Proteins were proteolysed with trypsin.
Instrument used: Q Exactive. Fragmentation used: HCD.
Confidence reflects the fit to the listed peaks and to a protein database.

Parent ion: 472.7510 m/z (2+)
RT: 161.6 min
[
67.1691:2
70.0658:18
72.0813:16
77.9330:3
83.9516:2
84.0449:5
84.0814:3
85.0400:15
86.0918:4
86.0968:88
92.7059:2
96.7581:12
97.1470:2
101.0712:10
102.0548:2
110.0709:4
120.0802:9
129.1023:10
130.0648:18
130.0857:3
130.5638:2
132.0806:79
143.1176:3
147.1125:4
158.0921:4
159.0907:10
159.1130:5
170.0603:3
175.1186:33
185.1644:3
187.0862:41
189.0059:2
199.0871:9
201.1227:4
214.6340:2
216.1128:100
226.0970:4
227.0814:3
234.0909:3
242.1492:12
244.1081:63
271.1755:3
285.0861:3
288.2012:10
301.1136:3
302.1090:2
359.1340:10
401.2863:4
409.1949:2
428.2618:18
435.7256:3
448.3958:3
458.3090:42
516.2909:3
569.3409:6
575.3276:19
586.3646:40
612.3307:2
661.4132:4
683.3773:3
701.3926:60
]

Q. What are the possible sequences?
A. GWDQGLLR
How sure: 0.99

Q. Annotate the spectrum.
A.
175.1186: y1
288.2012: y2
401.2863: y3
458.3090: y4
586.3646: y5
701.3926: y6
244.1081: b2
359.1340: b3
158.0921: y1-NH3
271.1755: y2-NH3
569.3409: y5-NH3
683.3773: y6-H2O
435.7256: y7-NH3²⁺
226.0970: b2-H2O
216.1128: a2
301.1136: DQG internal
84.0449: Q-NH3 immonium
86.0968: L/I immonium
101.0712: Q immonium
159.0907: W immonium

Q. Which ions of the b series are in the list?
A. b2 and b3.

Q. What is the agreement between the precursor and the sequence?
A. The mass error is -0.1 ppm, as the calculated m/z is 472.7511.

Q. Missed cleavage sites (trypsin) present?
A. The peptide contains none.

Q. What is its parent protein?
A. peptidylprolyl isomerase (TRIADDRAFT_63310, B3S0R8, Trichoplax adhaerens), residues 88 to 95.